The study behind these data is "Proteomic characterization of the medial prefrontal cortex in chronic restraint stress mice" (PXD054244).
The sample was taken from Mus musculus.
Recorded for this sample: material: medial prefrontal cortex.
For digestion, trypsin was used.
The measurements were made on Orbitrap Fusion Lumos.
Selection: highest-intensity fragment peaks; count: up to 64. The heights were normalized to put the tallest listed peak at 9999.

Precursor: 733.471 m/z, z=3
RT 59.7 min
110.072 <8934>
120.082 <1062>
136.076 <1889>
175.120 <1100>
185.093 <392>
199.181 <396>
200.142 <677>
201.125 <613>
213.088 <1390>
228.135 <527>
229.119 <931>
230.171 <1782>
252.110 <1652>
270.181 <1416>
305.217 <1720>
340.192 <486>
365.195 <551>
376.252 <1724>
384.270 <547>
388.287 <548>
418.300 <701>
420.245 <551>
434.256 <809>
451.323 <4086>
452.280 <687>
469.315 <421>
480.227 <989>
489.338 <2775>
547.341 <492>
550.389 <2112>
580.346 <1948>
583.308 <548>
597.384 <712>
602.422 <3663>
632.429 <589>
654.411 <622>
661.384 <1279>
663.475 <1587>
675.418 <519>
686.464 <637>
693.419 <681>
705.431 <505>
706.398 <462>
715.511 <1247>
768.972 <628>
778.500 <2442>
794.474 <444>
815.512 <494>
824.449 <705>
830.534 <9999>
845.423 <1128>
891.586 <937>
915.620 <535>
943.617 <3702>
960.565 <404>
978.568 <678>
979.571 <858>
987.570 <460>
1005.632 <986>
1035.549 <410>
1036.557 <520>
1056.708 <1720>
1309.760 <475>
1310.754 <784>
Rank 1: [+304.2071]-ALILDIIHNIDIVK[+304.2071], probability 99%
Calculated mass: 2197.3695 Da
From protein: Cytoplasmic dynein 2 heavy chain 1 (Dync2h1, Q45VK7)
Location: 1598-1611
Species: Mus musculus
Order taken from the database: none
Identified fragments:
110.072 <8934> immonium H
120.082 <1062> unknown
136.076 <1889> unknown
175.120 <1100> unknown
185.093 <392> unknown
199.181 <396> unknown
200.142 <677> internal NI-CO
201.125 <613> internal LD-CO
213.088 <1390> unknown
228.135 <527> internal NI
229.119 <931> internal LD
230.171 <1782> unknown
252.110 <1652> internal HN
270.181 <1416> unknown
305.217 <1720> tag ion
340.192 <486> unknown
365.195 <551> internal IHN
376.252 <1724> b1
384.270 <547> unknown
388.287 <548> unknown
418.300 <701> unknown
420.245 <551> unknown
434.256 <809> unknown
451.323 <4086> y1
452.280 <687> unknown
469.315 <421> unknown
480.227 <989> unknown
489.338 <2775> b2
547.341 <492> unknown
550.389 <2112> y2
580.346 <1948> unknown
583.308 <548> unknown
597.384 <712> b8(2+)
602.422 <3663> b3
632.429 <589> unknown
654.411 <622> b9(2+)
661.384 <1279> unknown
663.475 <1587> y3
675.418 <519> unknown
686.464 <637> unknown
693.419 <681> unknown
705.431 <505> unknown
706.398 <462> unknown
715.511 <1247> b4
768.972 <628> unknown
778.500 <2442> y4
794.474 <444> unknown
815.512 <494> unknown
824.449 <705> unknown
830.534 <9999> b5
845.423 <1128> unknown
891.586 <937> y5
915.620 <535> a6
943.617 <3702> b6
960.565 <404> unknown
978.568 <678> unknown
979.571 <858> unknown
987.570 <460> unknown
1005.632 <986> y6
1035.549 <410> unknown
1036.557 <520> unknown
1056.708 <1720> b7
1309.760 <475> unknown
1310.754 <784> unknown